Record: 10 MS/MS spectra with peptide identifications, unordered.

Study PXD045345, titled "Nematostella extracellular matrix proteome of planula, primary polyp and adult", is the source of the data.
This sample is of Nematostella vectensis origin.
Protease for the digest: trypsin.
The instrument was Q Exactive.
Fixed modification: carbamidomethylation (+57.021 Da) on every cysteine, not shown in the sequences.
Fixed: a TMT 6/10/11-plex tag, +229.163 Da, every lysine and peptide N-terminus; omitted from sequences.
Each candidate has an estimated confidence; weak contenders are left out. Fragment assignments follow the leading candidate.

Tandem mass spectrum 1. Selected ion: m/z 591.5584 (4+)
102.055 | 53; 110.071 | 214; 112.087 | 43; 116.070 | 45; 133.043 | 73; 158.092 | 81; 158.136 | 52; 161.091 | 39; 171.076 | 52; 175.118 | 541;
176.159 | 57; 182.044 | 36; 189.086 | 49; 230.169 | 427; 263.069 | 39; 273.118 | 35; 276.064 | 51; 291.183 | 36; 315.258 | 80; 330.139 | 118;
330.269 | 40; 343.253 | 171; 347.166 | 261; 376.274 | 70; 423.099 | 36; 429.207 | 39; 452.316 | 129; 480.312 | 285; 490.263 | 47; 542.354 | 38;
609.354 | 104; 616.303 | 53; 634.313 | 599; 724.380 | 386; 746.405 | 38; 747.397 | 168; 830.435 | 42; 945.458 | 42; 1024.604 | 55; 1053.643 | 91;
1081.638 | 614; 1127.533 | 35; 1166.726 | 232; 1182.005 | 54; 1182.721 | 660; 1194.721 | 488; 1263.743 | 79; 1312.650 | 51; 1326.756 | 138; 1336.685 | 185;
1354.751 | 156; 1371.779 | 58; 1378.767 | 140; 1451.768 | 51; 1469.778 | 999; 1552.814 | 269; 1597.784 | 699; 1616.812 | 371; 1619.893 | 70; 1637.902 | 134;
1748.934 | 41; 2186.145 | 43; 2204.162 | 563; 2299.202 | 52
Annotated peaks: y1 +R 175.118, y3 +GD 347.166, y6 +TSV 634.313, y7 +L 747.397, b1 +I 343.253, b2 +H 480.312, b3 +E 609.354, b4 +D 724.380, b5 +K 1081.638, b6 +L 1194.721, b7 +C 1354.751, b8 +D 1469.778, b9 +M[+15.9949] 1616.812, y1-NH3 158.092, y2-NH3 273.118, y3-NH3 330.139, y4-NH3 429.207, y6-H2O 616.303, y8-CH4SO 830.435, y9-CH4SO 945.458, b8-H2O 1451.768, b9-CH4SO 1552.814, a1 315.258, a2 452.316, a5 1053.643, a6 1166.726, a7 1326.756, TS-CO internal 161.091, TS-H2O internal 171.076, TS internal 189.086, DM[+15.9949] internal 263.069, CD internal 276.064, CDM[+15.9949] internal 423.099, DKLC internal 746.405, imm. E 102.055, imm. H 110.071, imm. R-NH3 112.087, imm. C(cam) 133.043, cleaved tag 230.169
Proposed peptides: {"IHEDKLCDM[+15.9949]LTSVGDR": "99%"}
Calculated monoisotopic mass: 2362.2027 Da
Precursor error: +0.8 ppm
Backbone bonds with an ion: 12 of 15

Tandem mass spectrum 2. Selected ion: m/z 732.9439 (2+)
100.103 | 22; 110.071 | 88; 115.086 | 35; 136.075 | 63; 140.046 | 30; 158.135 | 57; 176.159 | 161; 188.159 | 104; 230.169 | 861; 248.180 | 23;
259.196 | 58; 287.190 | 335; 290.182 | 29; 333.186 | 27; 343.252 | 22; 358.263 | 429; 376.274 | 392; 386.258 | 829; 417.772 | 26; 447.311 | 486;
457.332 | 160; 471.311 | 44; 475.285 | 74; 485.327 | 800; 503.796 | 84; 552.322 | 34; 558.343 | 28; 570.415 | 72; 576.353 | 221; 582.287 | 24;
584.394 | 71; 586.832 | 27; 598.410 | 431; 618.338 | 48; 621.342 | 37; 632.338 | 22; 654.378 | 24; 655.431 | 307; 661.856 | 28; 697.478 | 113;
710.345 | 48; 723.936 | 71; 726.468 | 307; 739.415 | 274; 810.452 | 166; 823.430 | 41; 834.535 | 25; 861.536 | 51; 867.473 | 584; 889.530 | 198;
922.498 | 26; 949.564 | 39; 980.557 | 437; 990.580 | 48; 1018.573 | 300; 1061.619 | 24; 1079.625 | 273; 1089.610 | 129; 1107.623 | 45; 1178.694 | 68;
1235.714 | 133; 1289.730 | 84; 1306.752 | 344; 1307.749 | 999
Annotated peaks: y1 +K 376.274, y2 +A 447.311, y3 +E 576.353, y4 +Y 739.415, y5 +A 810.452, y6 +G 867.473, y7 +L 980.557, y8 +V 1079.625, y9 +V 1178.694, b1 +G 287.190, b2 +V 386.258, b3 +V 485.327, b4 +L 598.410, b5 +G 655.431, b6 +A 726.468, b7 +Y 889.530, b8 +E 1018.573, b9 +A 1089.610, y3-H2O 558.343, y8-H2O 1061.619, a1 259.196, a2 358.263, a3 457.332, a4 570.415, a7 861.536, a8 990.580, precursor-H2O^2 723.936, imm. Y 136.075, cleaved tag 230.169
Proposed peptides: {"GVVLGAYEAK": "99%"}
Calculated monoisotopic mass: 1463.8754 Da
Precursor error: -1.4 ppm
Backbone bonds with an ion: 9 of 9
Source protein: Cytosol aminopeptidase (NEMVEDRAFT_v1g247890, A7SX56)

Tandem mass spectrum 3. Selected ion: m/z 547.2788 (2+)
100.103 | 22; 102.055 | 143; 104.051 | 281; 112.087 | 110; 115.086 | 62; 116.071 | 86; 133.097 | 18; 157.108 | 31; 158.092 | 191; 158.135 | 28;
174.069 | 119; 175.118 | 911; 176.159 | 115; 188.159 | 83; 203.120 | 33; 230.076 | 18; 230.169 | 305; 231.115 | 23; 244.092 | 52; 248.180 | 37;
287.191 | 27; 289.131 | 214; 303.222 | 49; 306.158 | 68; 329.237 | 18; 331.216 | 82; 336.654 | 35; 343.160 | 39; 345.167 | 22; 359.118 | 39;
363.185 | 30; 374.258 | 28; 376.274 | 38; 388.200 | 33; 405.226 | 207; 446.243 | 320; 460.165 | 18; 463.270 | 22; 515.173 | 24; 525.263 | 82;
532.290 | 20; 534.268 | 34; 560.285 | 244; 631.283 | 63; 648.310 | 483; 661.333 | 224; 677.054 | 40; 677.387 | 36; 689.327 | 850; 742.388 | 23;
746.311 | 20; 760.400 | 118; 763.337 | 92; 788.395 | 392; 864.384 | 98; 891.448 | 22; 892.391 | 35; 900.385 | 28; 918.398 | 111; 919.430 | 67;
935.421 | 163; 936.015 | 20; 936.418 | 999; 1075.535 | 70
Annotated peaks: y1 +R 175.118, y2 +M 306.158, y3 +V 405.226, y4 +E 534.268, y5 +N 648.310, y6 +D 763.337, b1 +T 331.216, b2 +D 446.243, b3 +N 560.285, b4 +E 689.327, b5 +V 788.395, b6 +M 919.430, y1-H2O 157.108, y1-NH3 158.092, y2-NH3 289.131, y3-NH3 388.200, y5-NH3 631.283, y6-NH3 746.311, a1 303.222, a3 532.290, a4 661.333, a5 760.400, VM-CO internal 203.120, DN internal 230.076, VM internal 231.115, NE internal 244.092, NEV internal 343.160, DNE internal 359.118, imm. E 102.055, imm. M 104.051, imm. R-NH3 112.087, cleaved tag 230.169
Proposed peptides: {"TDNEVMR": "99%"}
Calculated monoisotopic mass: 1092.5436 Da
Precursor error: -0.5 ppm
Backbone bonds with an ion: 6 of 6
Source protein: Glutamate dehydrogenase (NEMVEDRAFT_v1g169502, A7SE06)

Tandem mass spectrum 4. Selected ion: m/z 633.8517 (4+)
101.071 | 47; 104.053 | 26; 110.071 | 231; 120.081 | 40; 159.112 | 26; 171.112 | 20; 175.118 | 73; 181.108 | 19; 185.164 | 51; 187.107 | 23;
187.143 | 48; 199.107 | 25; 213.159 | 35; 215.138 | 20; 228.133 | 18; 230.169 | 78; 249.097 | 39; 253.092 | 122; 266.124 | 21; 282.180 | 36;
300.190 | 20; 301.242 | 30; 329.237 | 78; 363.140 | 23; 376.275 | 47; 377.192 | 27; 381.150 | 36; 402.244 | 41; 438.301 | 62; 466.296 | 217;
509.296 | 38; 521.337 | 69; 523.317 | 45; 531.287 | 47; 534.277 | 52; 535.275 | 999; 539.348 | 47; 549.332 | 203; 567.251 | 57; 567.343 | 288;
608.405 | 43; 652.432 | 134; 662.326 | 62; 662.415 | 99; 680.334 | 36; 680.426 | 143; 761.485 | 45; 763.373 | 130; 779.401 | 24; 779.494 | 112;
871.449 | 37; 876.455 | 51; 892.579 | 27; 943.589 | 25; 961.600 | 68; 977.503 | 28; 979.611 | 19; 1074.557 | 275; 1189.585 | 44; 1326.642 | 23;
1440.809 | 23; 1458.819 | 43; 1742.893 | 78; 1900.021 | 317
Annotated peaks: y1 +R 175.118, y3 +NL 402.244, y4 +E 531.287, y5 +M 662.326, y6 +T 763.373, y7 +I 876.455, y8 +T 977.503, y9 +P 1074.557, y10 +D 1189.585, y11 +H 1326.642, b1 +V 329.237, b2 +H 466.296, b3 +T 567.343, b4 +I 680.426, b5 +V 779.494, b6 +I 892.579, b7 +S 979.611, b11 1458.819, b3-H2O 549.332, b4-H2O 662.415, b5-H2O 761.485, b7-H2O 961.600, b11-H2O 1440.809, a1 301.242, a2 438.301, a3 539.348, a4 652.432, SV-CO internal 159.112, PT-CO internal 171.112, IV-CO internal 185.164, SV internal 187.107, TI-CO internal 187.143, PT internal 199.107, IV internal 213.159, TI internal 215.138, VQ internal 228.133, HD internal 253.092, QH internal 266.124, VIS-H2O internal 282.180, VIS internal 300.190, QHD internal 381.150, imm. Q 101.071, imm. M 104.053, imm. H 110.071, cleaved tag 230.169
Proposed peptides: {"VHTIVISVQHDPTITMENLR": "99%"}
Calculated monoisotopic mass: 2531.3733 Da
Precursor error: +1.7 ppm
Backbone bonds with an ion: 17 of 19
Source protein: S-adenosylmethionine synthase (NEMVEDRAFT_v1g237177, A7SEP5)

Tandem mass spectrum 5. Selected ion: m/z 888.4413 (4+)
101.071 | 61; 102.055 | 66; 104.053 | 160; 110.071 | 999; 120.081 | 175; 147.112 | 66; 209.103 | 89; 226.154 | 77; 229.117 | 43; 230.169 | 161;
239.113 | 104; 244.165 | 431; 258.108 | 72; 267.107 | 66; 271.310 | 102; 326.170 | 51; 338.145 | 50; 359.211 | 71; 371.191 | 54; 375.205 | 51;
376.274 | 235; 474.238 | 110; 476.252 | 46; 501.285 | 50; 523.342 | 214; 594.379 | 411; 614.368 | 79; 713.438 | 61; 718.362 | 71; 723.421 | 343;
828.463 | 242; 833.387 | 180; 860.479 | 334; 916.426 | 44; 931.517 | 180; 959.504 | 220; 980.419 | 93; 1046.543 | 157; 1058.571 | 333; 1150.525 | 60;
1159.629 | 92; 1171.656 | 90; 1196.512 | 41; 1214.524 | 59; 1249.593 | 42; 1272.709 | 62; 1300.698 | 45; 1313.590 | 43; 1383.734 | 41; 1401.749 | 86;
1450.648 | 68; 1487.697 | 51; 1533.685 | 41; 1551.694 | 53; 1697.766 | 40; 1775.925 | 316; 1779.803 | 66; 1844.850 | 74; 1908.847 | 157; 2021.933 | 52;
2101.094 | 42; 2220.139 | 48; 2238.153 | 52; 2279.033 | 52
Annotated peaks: y1 +K 376.274, y2 +F 523.342, y3 +A 594.379, y4 +E 723.421, y5 +H 860.479, y6 +A 931.517, y7 +D 1046.543, y8 +L 1159.629, y9 +L 1272.709, y10 +E 1401.749, y16 2101.094, y17 +H 2238.153, b1 +E 359.211, b2 +D 474.238, b4 +LM 718.362, b5 +D 833.387, b6 +M[+15.9949] 980.419, b8 +FS 1214.524, b9 +V 1313.590, b10 +H 1450.648, b11 +T 1551.694, b13 +VE 1779.803, b14 +E 1908.847, b15 +I 2021.933, b17 +QE 2279.033, y10-H2O 1383.734, y17-H2O 2220.139, b6-CH4SO 916.426, b8-CH4SO 1150.525, b8-H2O 1196.512, b9-CH4SO 1249.593, b11-CH4SO 1487.697, b11-H2O 1533.685, b14-CH4SO 1844.850, AH internal 209.103, DL internal 229.117, HT internal 239.113, QE internal 258.108, HE internal 267.107, AHE internal 338.145, EIQ internal 371.191, imm. Q 101.071, imm. E 102.055, imm. M 104.053, imm. H 110.071, imm. F 120.081, cleaved tag 230.169
Proposed peptides: {"EDLMDM[+15.9949]FSVHTVEEIQELLDAHEAFK": "99%"}
Calculated monoisotopic mass: 3549.7413 Da
Precursor error: -1.5 ppm
Backbone bonds with an ion: 22 of 25

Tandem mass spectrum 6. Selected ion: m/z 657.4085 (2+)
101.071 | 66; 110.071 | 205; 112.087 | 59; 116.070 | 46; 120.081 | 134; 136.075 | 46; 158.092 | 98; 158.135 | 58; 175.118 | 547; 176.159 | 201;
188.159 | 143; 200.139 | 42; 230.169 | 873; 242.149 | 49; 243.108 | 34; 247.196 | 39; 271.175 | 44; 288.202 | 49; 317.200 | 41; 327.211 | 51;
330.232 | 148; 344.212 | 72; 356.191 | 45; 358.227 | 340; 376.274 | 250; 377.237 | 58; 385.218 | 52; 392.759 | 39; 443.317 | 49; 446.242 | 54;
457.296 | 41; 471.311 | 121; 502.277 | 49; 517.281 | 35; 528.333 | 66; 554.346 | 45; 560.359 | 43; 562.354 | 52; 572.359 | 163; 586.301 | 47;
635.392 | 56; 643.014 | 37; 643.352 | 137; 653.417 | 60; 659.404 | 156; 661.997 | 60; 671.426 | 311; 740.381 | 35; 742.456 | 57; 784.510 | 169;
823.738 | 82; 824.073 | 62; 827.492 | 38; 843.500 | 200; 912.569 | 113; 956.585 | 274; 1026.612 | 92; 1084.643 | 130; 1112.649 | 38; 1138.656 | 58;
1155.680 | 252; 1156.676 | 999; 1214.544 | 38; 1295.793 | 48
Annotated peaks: y1 +R 175.118, y2 +L 288.202, y6 742.456, y7 +T 843.500, y8 +I 956.585, b1 +Q 358.227, b2 +I 471.311, b3 +T 572.359, b4 +V 671.426, b5 +L 784.510, b6 +Q 912.569, b7 +N 1026.612, y1-NH3 158.092, y2-NH3 271.175, y3-NH3 385.218, b3-H2O 554.346, b4-H2O 653.417, a1 330.232, a2 443.317, LQN internal 356.191, imm. Q 101.071, imm. R-NH3 112.087, cleaved tag 230.169
Proposed peptides: {"QITVLQNLR": "99%"}
Calculated monoisotopic mass: 1312.8030 Da
Precursor error: -0.4 ppm
Backbone bonds with an ion: 8 of 8

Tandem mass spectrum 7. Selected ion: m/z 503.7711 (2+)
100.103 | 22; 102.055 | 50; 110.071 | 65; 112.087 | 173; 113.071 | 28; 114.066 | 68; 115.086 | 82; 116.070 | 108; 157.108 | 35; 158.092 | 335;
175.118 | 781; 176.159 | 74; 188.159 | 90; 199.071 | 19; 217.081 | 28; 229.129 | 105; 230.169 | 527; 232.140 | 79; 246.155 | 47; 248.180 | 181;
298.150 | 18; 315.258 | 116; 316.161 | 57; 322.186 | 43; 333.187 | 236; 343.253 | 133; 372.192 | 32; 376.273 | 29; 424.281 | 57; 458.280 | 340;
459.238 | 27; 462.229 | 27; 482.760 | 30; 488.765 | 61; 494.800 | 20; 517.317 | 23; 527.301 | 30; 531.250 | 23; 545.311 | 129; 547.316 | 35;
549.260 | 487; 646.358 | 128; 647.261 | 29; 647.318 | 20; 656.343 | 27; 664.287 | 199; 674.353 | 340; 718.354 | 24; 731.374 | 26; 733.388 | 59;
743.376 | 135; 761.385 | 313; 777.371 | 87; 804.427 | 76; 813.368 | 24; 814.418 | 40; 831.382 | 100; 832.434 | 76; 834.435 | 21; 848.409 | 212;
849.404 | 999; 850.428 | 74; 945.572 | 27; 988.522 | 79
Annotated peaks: y1 +R 175.118, y2 +A 246.155, y3 +S 333.187, y4 +E 462.229, y5 +S 549.260, y6 +D 664.287, b1 +I 343.253, b2 +D 458.280, b3 +S 545.311, b4 +E 674.353, b5 +S 761.385, y1-H2O 157.108, y1-NH3 158.092, y2-NH3 229.129, y3-NH3 316.161, y5-H2O 531.250, y6-NH3 647.261, b3-H2O 527.301, b4-H2O 656.343, b5-H2O 743.376, b6-H2O 814.418, a1 315.258, a3 517.317, a4 646.358, a5 733.388, SE-H2O internal 199.071, SE internal 217.081, imm. E 102.055, imm. R-NH3 112.087, cleaved tag 230.169
Proposed peptides: {"IDSESAR": "99%"}
Calculated monoisotopic mass: 1005.5294 Da
Precursor error: -1.7 ppm
Backbone bonds with an ion: 6 of 6
Source protein: mitogen-activated protein kinase (NEMVEDRAFT_v1g180219, A7RNM4)

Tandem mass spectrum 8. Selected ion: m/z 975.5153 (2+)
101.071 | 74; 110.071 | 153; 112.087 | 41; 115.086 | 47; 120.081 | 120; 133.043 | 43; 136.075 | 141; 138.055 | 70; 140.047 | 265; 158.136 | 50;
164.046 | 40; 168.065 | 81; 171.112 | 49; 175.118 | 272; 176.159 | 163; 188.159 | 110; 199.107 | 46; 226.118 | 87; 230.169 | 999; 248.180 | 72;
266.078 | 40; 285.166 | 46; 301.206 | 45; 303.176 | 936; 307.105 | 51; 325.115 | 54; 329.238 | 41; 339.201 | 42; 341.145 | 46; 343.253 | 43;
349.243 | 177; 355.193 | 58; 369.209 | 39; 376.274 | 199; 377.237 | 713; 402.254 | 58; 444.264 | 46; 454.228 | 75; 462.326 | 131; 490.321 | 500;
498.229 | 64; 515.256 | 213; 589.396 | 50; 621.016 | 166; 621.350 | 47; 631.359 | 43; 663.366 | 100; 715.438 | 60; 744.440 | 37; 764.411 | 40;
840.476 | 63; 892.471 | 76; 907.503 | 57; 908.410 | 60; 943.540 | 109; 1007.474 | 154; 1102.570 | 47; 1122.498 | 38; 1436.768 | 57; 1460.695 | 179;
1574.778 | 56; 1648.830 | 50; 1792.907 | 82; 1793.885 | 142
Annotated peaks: y1 +R 175.118, y2 +Q 303.176, y4 +PD 515.256, y7 +TYE 908.410, y8 +V 1007.474, y9 +D 1122.498, y12 +PQL 1460.695, b1 +F 377.237, b2 +L 490.321, b4 +PQ 715.438, b6 +LD 943.540, y2-H2O 285.166, y4-NH3 498.229, a1 349.243, a2 462.326, PQ internal 226.118, LPQ internal 339.201, PDQ internal 341.145, PQLD internal 454.228, imm. Q 101.071, imm. R-NH3 112.087, imm. F 120.081, imm. Y 136.075, cleaved tag 230.169
Proposed peptides: {"FLPQLDVTYEPDQR": "99%"}
Calculated monoisotopic mass: 1949.0097 Da
Precursor error: +3.2 ppm
Backbone bonds with an ion: 9 of 13
Source protein: L-threonine 3-dehydrogenase, mitochondrial (NEMVEDRAFT_v1g185634, A7S4Q0)

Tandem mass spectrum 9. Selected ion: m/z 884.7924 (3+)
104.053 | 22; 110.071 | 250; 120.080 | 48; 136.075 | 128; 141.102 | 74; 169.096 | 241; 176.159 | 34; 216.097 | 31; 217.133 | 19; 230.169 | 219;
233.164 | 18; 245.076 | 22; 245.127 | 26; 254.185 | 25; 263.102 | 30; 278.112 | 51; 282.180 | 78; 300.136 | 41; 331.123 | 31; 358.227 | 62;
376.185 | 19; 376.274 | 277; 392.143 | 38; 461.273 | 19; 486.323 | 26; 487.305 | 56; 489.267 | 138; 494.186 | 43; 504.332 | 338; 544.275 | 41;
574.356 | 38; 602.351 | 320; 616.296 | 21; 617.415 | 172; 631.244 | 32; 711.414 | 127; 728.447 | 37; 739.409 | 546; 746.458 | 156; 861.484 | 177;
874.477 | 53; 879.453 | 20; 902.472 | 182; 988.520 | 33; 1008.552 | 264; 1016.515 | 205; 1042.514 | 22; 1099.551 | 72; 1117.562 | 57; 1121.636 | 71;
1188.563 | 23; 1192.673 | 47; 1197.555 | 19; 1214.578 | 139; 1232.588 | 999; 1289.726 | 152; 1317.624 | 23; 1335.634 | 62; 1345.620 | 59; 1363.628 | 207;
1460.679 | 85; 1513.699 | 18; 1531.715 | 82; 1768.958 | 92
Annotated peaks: y1 +K 376.274, y2 +Q 504.332, y3 +I 617.415, y4 +E 746.458, y5 +D 861.484, y6 +F 1008.552, y7 +I 1121.636, y8 +A 1192.673, y9 +P 1289.726, b1 +Q 358.227, b2 +M 489.267, b3 +L 602.351, b4 +H 739.409, b5 +Y 902.472, b6 +N 1016.515, b7 +T 1117.562, b8 +D 1232.588, b9 +M 1363.628, b10 +P 1460.679, b11 +A 1531.715, y2-H2O 486.323, y2-NH3 487.305, y4-H2O 728.447, b7-H2O 1099.551, b8-H2O 1214.578, b9-H2O 1345.620, b11-H2O 1513.699, a2 461.273, a3 574.356, a4 711.414, a5 874.477, a6 988.520, a9 1335.634, PA-CO internal 141.102, PA internal 169.096, NT internal 216.097, DE internal 245.076, FD internal 263.102, YN internal 278.112, PAI internal 282.180, MPA internal 300.136, NTD internal 331.123, IFD internal 376.185, FDE internal 392.143, YNTD internal 494.186, PAIFD internal 544.275, imm. M 104.053, imm. H 110.071, imm. F 120.080, imm. Y 136.075, cleaved tag 230.169
Proposed peptides: {"QMLHYNTDMPAIFDEIQK": "99%"}
Calculated monoisotopic mass: 2651.3493 Da
Precursor error: +2.3 ppm
Backbone bonds with an ion: 17 of 17
Source protein: Uncharacterized protein (NEMVEDRAFT_v1g241700, A7RZ48)

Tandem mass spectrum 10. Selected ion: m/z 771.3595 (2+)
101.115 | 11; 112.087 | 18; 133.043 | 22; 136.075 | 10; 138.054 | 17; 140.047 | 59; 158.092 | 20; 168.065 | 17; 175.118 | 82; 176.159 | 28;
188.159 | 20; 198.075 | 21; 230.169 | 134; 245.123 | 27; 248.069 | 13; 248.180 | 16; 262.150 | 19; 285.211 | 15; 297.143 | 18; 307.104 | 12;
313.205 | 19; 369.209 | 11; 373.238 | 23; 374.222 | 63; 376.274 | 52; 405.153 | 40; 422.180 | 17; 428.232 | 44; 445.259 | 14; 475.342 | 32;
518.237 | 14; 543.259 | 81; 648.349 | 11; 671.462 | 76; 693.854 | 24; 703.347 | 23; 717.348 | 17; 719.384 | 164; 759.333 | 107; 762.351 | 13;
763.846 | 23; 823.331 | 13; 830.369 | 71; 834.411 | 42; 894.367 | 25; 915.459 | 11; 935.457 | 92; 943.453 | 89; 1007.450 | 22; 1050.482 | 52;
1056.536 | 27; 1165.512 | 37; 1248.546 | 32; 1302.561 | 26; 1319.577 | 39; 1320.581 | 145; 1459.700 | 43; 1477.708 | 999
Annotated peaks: y1 +R 175.118, y2 +S 262.150, y3 +C 422.180, y5 +LI 648.349, y6 +A 719.384, y7 +D 834.411, y8 +T 935.457, y9 +D 1050.482, y10 +D 1165.512, b5 823.331, b6 +A 894.367, b7 +L 1007.450, y1-NH3 158.092, y2-NH3 245.123, y3-NH3 405.153, y4-NH3 518.237, b2-CH4SO 428.232, b3-CH4SO 543.259, b5-CH4SO 759.333, b6-CH4SO 830.369, b7-CH4SO 943.453, b8-CH4SO 1056.536, precursor-H2O^2 762.351, imm. R-NH3 112.087, imm. C(cam) 133.043, cleaved tag 230.169
Proposed peptides: {"M[+15.9949]DDTDALICSR": "99%"}
Calculated monoisotopic mass: 1540.7064 Da
Precursor error: -1.3 ppm
Backbone bonds with an ion: 10 of 10
Source protein: Ferric-chelate reductase 1 (NEMVEDRAFT_v1g215272, A7SP71)